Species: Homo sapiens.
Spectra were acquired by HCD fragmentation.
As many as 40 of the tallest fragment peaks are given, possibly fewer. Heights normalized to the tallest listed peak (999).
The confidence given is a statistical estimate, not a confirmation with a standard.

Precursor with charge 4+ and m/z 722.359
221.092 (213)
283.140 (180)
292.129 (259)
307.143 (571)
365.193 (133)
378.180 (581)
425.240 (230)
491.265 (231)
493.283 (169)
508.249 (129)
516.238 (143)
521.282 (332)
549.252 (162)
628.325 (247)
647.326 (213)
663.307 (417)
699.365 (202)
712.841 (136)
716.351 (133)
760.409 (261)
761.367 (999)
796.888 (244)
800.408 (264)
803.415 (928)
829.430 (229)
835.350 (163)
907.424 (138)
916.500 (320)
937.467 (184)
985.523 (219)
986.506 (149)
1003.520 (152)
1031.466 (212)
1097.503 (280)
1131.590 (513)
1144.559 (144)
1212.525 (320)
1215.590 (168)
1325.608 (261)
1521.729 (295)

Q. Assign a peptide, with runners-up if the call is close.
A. {"[Carbamyl]-ILNHPGQISAGYAPVLDC[Carbamidomethyl]HTAHIAC[Carbamidomethyl]K": "secure, 99%"}

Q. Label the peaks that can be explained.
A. GY internal 221.092, PGQ internal 283.140, AGY internal 292.129, y2 307.143, LNH internal 365.193, y3 378.180, PVLD internal 425.240, y4 491.265, b4 521.282, y9++ 549.252, y5 628.325, y11++ 663.307, y6 699.365, y12++ 712.841, y13++ 761.367, y14++ 796.888, y7 800.408, b7 803.415, b8 916.500, y8 937.467, b9-H2O 985.523, b9-NH3 986.506, y9 1097.503, b11 1131.590, y10 1212.525, y11 1325.608, y13 1521.729

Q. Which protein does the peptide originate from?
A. Elongation factor 1-alpha 1 (EEF1A1, P68104), residues 346 to 371.

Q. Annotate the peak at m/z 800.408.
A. The peak at m/z 800.408 is y7: the last 7 residues (TAHIACK), charge 1+.